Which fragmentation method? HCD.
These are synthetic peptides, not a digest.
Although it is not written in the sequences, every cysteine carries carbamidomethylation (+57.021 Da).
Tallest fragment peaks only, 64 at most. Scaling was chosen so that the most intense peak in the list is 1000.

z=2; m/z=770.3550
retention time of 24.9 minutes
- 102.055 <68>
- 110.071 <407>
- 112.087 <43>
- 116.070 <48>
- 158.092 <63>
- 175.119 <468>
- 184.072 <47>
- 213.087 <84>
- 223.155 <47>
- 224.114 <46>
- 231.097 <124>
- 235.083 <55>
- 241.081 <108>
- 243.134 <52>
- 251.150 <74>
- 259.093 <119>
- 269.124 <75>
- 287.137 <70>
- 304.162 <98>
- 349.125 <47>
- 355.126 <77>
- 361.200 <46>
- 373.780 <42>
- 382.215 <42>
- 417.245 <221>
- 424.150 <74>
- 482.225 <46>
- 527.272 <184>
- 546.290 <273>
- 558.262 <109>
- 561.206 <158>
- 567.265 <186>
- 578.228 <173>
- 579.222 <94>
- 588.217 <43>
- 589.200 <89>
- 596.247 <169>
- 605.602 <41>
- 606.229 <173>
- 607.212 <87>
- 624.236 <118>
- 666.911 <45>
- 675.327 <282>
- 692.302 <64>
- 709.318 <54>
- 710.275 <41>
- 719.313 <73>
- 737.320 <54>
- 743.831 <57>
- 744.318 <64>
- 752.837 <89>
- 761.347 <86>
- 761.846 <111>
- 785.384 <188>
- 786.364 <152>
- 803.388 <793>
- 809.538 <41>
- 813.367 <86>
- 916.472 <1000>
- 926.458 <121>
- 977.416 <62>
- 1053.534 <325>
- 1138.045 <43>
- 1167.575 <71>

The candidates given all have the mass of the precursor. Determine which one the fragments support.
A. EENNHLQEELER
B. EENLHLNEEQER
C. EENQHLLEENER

A, namely EENNHLQEELER. Ion types: b and y; matched: 13 for A, 4 for B and 4 for C.

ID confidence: 99%
Marked peaks:
175.119 y1
304.162 y2
417.245 y3
546.290 y4
675.327 y5
803.388 y6
916.472 y7
1053.534 y8
527.272 y8^2+
1167.575 y9
259.093 b2
624.236 b5
737.320 b6
158.092 y1-17
287.137 y2-17
785.384 y6-18
786.364 y6-17
241.081 b2-18
355.126 b3-18
606.229 b5-18
607.212 b5-17
719.313 b6-18
102.055 a1
231.097 a2
761.347 prec-18^2+
761.846 prec-17^2+
223.155 int(HL-28)
243.134 int(EL)
251.150 int(HL)
110.071 imm. H
112.087 imm. R-17